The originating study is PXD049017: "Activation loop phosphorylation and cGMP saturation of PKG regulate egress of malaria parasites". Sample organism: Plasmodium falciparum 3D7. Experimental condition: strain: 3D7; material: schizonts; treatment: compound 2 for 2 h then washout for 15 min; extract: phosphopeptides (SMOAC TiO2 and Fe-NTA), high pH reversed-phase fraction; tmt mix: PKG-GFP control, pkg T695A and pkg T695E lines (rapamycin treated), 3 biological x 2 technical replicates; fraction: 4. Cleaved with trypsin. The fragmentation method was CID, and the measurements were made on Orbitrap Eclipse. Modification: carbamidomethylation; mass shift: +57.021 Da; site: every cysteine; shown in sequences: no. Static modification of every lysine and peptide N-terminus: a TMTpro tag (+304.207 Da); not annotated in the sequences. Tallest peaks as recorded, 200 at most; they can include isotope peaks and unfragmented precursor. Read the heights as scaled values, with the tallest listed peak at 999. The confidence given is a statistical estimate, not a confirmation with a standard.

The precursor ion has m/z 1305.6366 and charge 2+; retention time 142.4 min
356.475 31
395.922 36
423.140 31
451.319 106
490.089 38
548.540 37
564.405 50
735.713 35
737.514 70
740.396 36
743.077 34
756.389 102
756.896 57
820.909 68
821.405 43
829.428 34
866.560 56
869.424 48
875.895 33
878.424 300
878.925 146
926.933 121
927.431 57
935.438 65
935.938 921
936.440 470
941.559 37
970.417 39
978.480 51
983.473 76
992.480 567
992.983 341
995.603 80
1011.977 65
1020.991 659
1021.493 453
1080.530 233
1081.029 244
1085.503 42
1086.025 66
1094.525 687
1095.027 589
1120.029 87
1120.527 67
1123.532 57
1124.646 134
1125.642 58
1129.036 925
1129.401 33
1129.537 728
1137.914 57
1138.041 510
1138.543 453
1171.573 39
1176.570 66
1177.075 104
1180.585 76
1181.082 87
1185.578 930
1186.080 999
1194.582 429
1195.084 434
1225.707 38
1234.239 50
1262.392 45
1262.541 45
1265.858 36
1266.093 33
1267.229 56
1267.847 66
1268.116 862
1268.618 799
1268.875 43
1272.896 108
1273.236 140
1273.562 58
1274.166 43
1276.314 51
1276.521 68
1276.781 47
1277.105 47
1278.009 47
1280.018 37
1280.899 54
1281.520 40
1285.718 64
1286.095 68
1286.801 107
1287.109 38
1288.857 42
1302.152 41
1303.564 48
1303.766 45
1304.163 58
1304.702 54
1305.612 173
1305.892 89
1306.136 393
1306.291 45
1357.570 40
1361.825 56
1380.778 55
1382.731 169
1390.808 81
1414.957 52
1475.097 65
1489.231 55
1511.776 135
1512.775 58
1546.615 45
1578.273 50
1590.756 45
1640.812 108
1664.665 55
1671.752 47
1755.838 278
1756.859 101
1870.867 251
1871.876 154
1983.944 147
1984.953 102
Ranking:
1. KEEEEEEEDDLGFSLFG - 99%
Mods: only the fixed ones
Formula: C102[13C]14H174N20[15N]4O43
Calculated mass: 2609.2518 Da
Error: +2.6 ppm
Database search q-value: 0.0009
Protein match: Large ribosomal subunit protein P2 (MAL3P3.19, O00806)
Residues: 96-112
Residues the ladder does not order: none
Interpreted peaks: 1186.080 = b15-18^2+i | 1185.578 = b15-18^2 | 1129.036 = b14-18^2 | 935.938 = b10^2 | 1268.116 = b16^2 | 1268.618 = b16^2+i | 1129.537 = b14-18^2+i | 1094.525 = b13^2 | 1020.991 = b12^2 | 1095.027 = b13^2+i | 992.480 = b11^2 | 1138.041 = b14^2 | 936.440 = b10^2+i | 1021.493 = b12^2+i | 1138.543 = b14^2+i | 1195.084 = b15^2+i | 1194.582 = b15^2 | 992.983 = b11^2+i | 878.424 = b9^2 | 1755.838 = b9 | 1870.867 = b10 | 1382.731 = b6 | 1871.876 = b10+i | 1983.944 = b11 | 878.925 = b9^2+i | 1511.776 = b7 | 1124.646 = b4 | 926.933 = b10-18^2 | 1640.812 = b8 | 1984.953 = b11+i | 995.603 = b3 | 983.473 = b11-18^2 | 737.514 = b1 | 820.909 = b8^2 | 1011.977 = b12-18^2 | 1512.775 = b7+i | 1125.642 = b4+i | 927.431 = b10-18^2+i | 866.560 = b2 | 869.424 = b9-18^2 | 821.405 = b8^2+i | 1357.570 = y12 | 740.396 = y7